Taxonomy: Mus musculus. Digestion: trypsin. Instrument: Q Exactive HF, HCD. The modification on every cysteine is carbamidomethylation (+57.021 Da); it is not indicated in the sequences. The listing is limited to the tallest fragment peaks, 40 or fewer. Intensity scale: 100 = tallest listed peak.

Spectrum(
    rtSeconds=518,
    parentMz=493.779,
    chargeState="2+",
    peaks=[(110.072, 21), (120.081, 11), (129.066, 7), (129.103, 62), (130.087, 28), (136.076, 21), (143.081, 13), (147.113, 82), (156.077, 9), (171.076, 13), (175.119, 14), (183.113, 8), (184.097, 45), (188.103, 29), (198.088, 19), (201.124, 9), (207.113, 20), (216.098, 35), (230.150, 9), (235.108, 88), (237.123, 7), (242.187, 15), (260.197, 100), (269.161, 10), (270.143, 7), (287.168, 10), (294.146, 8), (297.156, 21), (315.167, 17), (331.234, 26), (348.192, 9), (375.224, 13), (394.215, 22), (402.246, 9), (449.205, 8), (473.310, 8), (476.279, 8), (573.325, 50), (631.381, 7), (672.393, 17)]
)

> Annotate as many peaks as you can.
147.11 [y1], 375.22 [y2], 573.33 [y4], 287.17 [y4^2], 672.39 [y5], 216.10 [b2], 315.17 [b3], 129.10 [y1-18], 130.09 [y1-17], 198.09 [b2-18], 297.16 [b3-18], 188.10 [a2]

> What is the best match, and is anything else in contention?
NTVVPTK[Succinyl]K, probability 99%